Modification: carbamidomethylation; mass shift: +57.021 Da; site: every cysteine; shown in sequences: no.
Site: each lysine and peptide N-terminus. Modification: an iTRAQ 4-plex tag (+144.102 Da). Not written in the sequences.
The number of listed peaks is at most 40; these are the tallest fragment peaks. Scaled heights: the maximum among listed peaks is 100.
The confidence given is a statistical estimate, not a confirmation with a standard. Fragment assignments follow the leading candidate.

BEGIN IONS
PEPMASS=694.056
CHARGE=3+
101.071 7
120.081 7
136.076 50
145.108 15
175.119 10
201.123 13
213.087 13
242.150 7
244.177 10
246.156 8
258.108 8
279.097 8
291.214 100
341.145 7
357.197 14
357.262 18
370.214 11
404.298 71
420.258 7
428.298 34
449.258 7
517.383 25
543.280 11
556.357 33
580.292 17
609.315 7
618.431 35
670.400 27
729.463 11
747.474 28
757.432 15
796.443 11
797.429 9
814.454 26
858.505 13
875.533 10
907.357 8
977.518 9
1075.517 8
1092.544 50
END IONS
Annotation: 291.214 [y1]; 404.298 [y2]; 136.076 [immonium Y]; 1092.544 [b9]; 618.431 [y4]; 428.298 [b3]; 556.357 [b4]; 747.474 [y5]; 670.400 [b5]; 814.454 [b7]; 517.383 [y3]; 357.262 [b2]; 757.432 [b6]; 145.108 [intact tag]; 858.505 [y6-17]; 729.463 [y5-18]; 796.443 [b7-18]; 244.177 [b1]; 875.533 [y6]; 977.518 [b8]; 797.429 [b7-17]; 258.108 [int QE]; 1075.517 [b9-17]; 279.097 [int YD]; 242.150 [int LQ]; 101.071 [immonium Q]
Hits:
  VLAQNSGYDLQETLIK | confident, 99%
Mods: only the fixed ones | Chemical formula: C87[13C]6H154N22[15N]2O29 | Backbone bonds with an ion: 15 of 15 | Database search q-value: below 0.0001 | Protein match: T-complex protein 1 subunit zeta-2 (Cct6b, Q61390) | Protein positions: 450-465 | Precursor neutral mass: 2079.146 Da

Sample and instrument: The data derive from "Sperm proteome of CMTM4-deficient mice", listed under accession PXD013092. The sample originates from Mus musculus. Conditions of this sample: material: sperm; itraq mix: Cmtm4 knockout and wild type. The proteins were cleaved with trypsin. Data acquired on Q Exactive.